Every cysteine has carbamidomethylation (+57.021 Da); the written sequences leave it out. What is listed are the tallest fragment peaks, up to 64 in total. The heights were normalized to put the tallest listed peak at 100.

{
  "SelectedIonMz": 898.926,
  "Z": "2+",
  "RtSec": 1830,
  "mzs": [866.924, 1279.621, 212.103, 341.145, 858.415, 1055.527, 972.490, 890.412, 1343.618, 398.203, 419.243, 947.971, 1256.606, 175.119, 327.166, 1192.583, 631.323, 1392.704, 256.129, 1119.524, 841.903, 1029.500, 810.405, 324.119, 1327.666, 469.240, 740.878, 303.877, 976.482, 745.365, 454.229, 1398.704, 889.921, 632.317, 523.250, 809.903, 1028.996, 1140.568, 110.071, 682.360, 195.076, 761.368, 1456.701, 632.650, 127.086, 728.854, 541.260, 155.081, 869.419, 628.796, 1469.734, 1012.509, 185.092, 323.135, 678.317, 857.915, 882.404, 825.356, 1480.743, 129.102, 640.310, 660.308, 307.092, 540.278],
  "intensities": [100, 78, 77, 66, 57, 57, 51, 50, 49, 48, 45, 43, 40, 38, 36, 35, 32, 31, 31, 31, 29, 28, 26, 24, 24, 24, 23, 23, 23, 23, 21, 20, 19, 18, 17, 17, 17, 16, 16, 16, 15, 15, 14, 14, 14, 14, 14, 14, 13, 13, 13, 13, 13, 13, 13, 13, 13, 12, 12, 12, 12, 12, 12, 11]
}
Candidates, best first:
1) NPEISHM[Oxidation]LNNPDIMR, 0.99
Mods: oxidation on M7 | Elemental formula: C74H121N23O25S2 | Explained intensity: 61% | Backbone bonds with an ion: 11 of 14 | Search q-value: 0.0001 | Species: Homo sapiens | Neutral mass: 1795.837 Da | Order not shown by the fragments: L8-N9, P11-D12, I13-M14
What each peak is:
175.119: y1
419.243: y3
631.323: y5
745.365: y6
972.490: y8
1119.524: y9
628.796: y10 2+
1343.618: y11
1456.701: y12
728.854: y12 2+
841.903: y14 2+
212.103: b2
341.145: b3
454.229: b4
541.260: b5
678.317: b6
825.356: b7
1055.527: y9-CH4SO
1192.583: y10-CH4SO
1279.621: y11-CH4SO
1392.704: y12-CH4SO
809.903: y14-CH4SO 2+
195.076: b2-NH3
323.135: b3-H2O
324.119: b3-NH3
523.250: b5-H2O
660.308: b6-H2O
866.924: precursor-CH4SO 2+
889.921: precursor-H2O 2+
890.412: precursor-NH3 2+
110.071: imm. H
810.405: y14-CH4SO 2+ iso1

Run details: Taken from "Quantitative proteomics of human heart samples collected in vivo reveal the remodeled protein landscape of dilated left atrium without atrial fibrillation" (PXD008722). The sample was prepared from Homo sapiens. Sample conditions: material: right atrium biopsy; clinical group: mitral valve regurgitation; fraction: 7. Digestion of the proteins employed trypsin. Spectra were acquired by HCD fragmentation; the instrument was Q Exactive.